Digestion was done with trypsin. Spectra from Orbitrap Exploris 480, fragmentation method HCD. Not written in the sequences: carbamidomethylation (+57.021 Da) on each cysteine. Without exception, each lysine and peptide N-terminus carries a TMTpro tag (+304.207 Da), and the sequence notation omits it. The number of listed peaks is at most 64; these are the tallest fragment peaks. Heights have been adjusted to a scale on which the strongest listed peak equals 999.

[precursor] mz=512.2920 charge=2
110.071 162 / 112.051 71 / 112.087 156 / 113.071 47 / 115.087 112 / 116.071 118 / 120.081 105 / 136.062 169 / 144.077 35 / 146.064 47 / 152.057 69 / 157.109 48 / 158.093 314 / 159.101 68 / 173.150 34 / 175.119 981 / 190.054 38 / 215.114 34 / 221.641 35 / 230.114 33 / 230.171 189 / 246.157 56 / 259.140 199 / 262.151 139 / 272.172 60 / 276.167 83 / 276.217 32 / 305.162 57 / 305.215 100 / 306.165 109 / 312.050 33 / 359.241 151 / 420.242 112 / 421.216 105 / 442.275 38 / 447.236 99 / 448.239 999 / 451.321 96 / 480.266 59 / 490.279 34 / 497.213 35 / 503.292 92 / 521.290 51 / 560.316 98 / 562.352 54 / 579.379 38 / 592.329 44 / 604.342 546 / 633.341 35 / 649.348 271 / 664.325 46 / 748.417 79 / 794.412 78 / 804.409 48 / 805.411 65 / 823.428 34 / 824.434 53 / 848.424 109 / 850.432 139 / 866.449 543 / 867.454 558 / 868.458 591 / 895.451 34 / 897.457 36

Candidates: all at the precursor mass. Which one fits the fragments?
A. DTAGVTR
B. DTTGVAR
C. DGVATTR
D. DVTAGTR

DTAGVTR, candidate A.

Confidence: near certain
Explained peaks: 175.119: y(1), 604.342: y(6), 158.093: y(1)-NH3, 649.348: b(4), 259.140: y(2)-NH3, 112.087: R-NH3 immonium, 420.242: b(1), 305.215: intact tag, 503.292: y(5), 276.167: y(2), 748.417: b(5), 521.290: b(2), 157.109: y(1)-H2O, 592.329: b(3), 230.114: internal TAG